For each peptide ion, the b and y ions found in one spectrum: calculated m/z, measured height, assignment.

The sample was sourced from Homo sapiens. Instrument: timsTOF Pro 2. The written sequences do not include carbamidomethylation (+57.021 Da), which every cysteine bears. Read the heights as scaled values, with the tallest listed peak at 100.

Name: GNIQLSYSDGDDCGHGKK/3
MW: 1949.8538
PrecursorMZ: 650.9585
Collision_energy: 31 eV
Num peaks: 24
285.156 43 b3
343.674 29 y6²⁺
401.187 30 y7²⁺
413.214 19 b4
487.211 21 y9²⁺
526.298 50 b5
526.310 25 y5
588.241 29 y11²⁺
613.330 19 b6
669.773 28 y12²⁺
686.340 24 y6
713.289 45 y13²⁺
769.831 100 y14²⁺
801.367 28 y7
833.860 50 y15²⁺
890.402 25 y16²⁺
916.394 46 y8
973.416 15 y9
1088.443 16 y10
1175.475 25 y11
1338.538 11 y12
1425.559 3 b13
1425.570 18 y13
1538.654 17 y14

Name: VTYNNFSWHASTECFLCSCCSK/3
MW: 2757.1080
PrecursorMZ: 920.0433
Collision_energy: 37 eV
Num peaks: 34
394.175 45 y3
457.680 68 y7²⁺
478.230 64 b4
531.214 60 y8²⁺
554.206 6 y4
575.259 52 b9²⁺
592.273 29 b5
611.230 71 y9²⁺
641.238 26 y5
654.294 6 b11²⁺
675.751 44 y10²⁺
704.818 56 b12²⁺
726.275 42 y11²⁺
739.341 44 b6
769.339 58 b13²⁺
801.269 59 y6
826.373 65 b7
849.354 62 b14²⁺
873.839 53 y14²⁺
914.353 14 y7
966.878 47 y15²⁺
979.431 42 b16²⁺
1010.394 47 y16²⁺
1059.446 62 b17²⁺
1061.421 12 y8
1140.950 43 y18²⁺
1197.972 29 y19²⁺
1220.548 14 b10
1221.452 40 y9
1279.503 22 y20²⁺
1306.509 35 b21²⁺
1330.027 100 y21²⁺
1537.671 13 b13
1609.611 28 y13

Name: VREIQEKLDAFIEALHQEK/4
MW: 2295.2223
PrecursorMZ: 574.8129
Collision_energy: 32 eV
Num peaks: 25
271.140 57 y4²⁺
363.201 39 y6²⁺
404.214 39 y3
427.722 39 y7²⁺
442.253 35 b7²⁺
484.264 50 y8²⁺
498.303 44 b4
498.795 63 b8²⁺
541.273 37 y4
556.309 37 b9²⁺
591.828 45 b10²⁺
626.362 46 b5
650.830 49 y11²⁺
654.357 26 y5
665.362 36 b11²⁺
707.372 38 y12²⁺
721.904 28 b12²⁺
725.394 61 y6
755.405 19 b6
821.944 100 b14²⁺
854.437 57 y7
883.500 6 b7
967.521 31 y8
996.584 25 b8
1111.611 26 b9

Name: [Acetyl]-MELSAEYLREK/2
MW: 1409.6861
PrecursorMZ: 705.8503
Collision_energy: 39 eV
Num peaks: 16
303.101 72 b2
416.185 92 b3
432.257 94 y3
503.217 61 b4
545.341 73 y4
703.297 41 b6
708.404 58 y5
837.446 72 y6
866.360 34 b7
908.484 83 y7
979.444 15 b8
995.516 100 y8
1108.600 56 y9
1135.545 78 b9
1237.642 48 y10
1264.588 19 b10